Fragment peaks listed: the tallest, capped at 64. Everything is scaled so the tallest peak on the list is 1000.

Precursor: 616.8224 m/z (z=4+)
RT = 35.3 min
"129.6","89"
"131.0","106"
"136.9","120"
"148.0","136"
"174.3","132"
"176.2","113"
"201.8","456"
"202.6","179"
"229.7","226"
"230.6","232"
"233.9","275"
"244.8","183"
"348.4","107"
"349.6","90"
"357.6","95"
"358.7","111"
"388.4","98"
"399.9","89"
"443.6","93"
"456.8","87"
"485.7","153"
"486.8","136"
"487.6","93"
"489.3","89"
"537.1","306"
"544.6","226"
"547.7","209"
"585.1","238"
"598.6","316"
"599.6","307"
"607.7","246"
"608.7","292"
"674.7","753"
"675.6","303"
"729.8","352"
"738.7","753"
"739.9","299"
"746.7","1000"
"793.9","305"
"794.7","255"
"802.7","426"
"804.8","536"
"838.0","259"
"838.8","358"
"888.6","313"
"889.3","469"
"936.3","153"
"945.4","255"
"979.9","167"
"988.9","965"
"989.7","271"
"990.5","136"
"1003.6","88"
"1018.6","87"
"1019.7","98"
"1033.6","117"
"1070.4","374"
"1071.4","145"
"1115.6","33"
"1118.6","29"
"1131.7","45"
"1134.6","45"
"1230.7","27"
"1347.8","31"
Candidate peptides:
1. VEPYSLTAQQSSLIREDKSNAK (prob. 90%)
Molecular formula: C105H174N30O38; Monoisotopic mass: 2463.2605 Da; Explained intensity: 26%; Backbone bonds with an ion: 8 of 21; Source protein: E3 ubiquitin-protein ligase UHRF1 (UHRF1, Q96T88); Location: 671-692; Order taken from the database: V1-E2, T7-A8, S11-K22
Fragment matches: [(489.3, "b4"), (674.7, "y12++"), (738.7, "y13++"), (802.7, "y14++"), (888.6, "y16++"), (945.4, "y17++"), (988.9, "y18++"), (1070.4, "y19++"), (1118.6, "y20++"), (1347.8, "y12")]

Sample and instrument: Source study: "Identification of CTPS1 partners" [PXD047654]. Origin (species): Homo sapiens. Sample details: strain: HEK293T; material: cells; extract: GFP-Trap immunoprecipitate, on-bead tryptic digest. The peptides result from digestion with trypsin. Acquisition: HCD on Orbitrap Fusion. Fragment tolerance: 0.5 m/z.